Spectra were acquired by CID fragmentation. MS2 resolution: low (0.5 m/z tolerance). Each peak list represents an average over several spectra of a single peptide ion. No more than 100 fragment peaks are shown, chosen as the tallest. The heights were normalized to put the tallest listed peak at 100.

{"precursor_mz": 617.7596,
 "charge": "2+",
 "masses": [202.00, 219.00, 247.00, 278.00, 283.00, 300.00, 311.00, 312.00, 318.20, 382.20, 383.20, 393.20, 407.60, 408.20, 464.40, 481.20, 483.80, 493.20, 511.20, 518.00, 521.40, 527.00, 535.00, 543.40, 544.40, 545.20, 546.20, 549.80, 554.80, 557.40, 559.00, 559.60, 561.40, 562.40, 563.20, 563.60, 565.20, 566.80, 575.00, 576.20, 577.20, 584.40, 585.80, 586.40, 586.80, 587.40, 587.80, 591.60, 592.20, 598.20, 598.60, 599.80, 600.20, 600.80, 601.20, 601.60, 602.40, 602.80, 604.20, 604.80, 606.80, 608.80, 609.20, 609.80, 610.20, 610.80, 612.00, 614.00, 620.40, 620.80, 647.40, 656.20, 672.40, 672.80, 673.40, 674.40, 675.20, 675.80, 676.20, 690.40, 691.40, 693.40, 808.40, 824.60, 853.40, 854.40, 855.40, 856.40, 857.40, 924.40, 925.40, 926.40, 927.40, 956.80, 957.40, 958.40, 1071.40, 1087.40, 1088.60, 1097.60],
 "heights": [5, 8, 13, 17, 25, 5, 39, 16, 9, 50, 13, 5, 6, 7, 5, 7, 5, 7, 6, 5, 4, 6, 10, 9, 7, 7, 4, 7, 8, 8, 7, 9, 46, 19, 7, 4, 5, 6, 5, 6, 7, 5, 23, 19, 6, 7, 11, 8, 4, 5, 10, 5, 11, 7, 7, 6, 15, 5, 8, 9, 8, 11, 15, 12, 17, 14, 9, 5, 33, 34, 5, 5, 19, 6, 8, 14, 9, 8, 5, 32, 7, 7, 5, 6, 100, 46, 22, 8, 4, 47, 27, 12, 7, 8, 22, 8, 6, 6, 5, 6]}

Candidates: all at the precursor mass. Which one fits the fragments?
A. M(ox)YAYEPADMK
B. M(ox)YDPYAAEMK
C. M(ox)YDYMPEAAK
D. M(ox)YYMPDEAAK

M(ox)YAYEPADMK, labeled A. Tally of matched b and y ions: 14 for A, 8 for B, 5 for C and 6 for D.

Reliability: very strong, 99%
Ions assigned:
| m/z | ion |
|---|---|
| 278.00 | y2 |
| 393.20 | y3 |
| 464.40 | y4 |
| 561.40 | y5 |
| 690.40 | y6 |
| 853.40 | y7 |
| 924.40 | y8 |
| 311.00 | b2 |
| 382.20 | b3 |
| 674.40 | b5 |
| 957.40 | b8 |
| 672.40 | y6-H2O |
| 656.20 | b5-H2O |
| 283.00 | a2 |
| 608.80 | p-H2O²⁺ |
| 383.20 | b3 isotope |
| 562.40 | y5 isotope |
| 691.40 | y6 isotope |
| 854.40 | y7 isotope |
| 925.40 | y8 isotope |
| 958.40 | b8 isotope |